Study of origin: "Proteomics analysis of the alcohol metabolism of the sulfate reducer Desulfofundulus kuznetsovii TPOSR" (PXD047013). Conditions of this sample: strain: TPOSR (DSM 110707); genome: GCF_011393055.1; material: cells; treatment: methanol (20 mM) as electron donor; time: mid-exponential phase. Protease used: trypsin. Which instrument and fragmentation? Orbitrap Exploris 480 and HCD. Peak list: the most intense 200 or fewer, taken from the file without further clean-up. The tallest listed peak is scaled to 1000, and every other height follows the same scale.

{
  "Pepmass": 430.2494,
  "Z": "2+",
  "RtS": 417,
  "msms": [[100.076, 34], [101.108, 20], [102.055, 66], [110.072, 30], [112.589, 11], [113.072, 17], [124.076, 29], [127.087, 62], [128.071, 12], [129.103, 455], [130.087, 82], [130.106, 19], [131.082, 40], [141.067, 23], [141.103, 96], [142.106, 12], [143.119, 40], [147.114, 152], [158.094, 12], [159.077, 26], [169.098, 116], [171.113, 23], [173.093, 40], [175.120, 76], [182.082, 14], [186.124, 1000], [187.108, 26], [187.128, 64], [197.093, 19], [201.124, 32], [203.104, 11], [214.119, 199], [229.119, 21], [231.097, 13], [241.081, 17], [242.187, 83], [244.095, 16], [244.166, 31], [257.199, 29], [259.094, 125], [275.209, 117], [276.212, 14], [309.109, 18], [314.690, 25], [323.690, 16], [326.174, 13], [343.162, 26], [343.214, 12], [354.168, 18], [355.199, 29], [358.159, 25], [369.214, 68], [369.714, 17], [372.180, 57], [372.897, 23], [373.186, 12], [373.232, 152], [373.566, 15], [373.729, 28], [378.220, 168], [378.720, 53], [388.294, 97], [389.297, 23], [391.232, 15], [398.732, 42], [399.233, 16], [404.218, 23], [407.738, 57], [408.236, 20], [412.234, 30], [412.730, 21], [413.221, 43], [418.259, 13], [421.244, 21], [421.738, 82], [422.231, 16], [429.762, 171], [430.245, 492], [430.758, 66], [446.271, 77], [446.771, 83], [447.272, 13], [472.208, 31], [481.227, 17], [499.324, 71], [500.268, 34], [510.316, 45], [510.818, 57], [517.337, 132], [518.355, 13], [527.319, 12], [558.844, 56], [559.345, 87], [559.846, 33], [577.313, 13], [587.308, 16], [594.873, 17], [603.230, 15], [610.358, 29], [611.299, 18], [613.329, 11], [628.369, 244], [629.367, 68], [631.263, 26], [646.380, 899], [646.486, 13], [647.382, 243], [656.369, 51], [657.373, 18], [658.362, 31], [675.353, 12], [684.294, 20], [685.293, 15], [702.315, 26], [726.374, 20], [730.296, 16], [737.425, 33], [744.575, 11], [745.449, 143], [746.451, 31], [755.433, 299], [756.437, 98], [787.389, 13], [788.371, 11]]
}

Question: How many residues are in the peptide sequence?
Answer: 7 residues in total.

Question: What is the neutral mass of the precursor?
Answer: It is 858.484 Da, since (m/z − 1.00728) × 2 gives that value.

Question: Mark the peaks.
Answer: y1 +K at 147.114, y2 +K at 275.209, y3 +I at 388.294, y4 +E at 517.337, y5 +E at 646.380, y5^2+ at 323.690, y6 +V at 745.449, y6^2+ at 373.232, b2 +NV at 214.119, b3 +E at 343.162, b4 +E at 472.208, y1-H2O at 129.103, y1-NH3 at 130.087, y2-H2O at 257.199, y4-H2O at 499.324, y5-H2O at 628.369, y5-H2O^2+ at 314.690, b2-NH3 at 197.093, a2 at 186.124, prec-H2O^2+ at 421.244, prec-NH3^2+ at 421.738, VE-CO internal at 201.124, VE internal at 229.119, EE-CO internal at 231.097, EE-H2O internal at 241.081, IK internal at 242.187, EE internal at 259.094, EEI-H2O internal at 354.168, EEI internal at 372.180, Imm-K at 101.108, Imm-E at 102.055, y1-H2O isotope at 130.106, a2 isotope at 187.128, y2 isotope at 276.212, EEI internal isotope at 373.186, y3 isotope at 389.297, y5-H2O isotope at 629.367, y5 isotope at 647.382, y6 isotope at 746.451

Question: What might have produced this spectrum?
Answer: NVEEIKK (confidence 99%)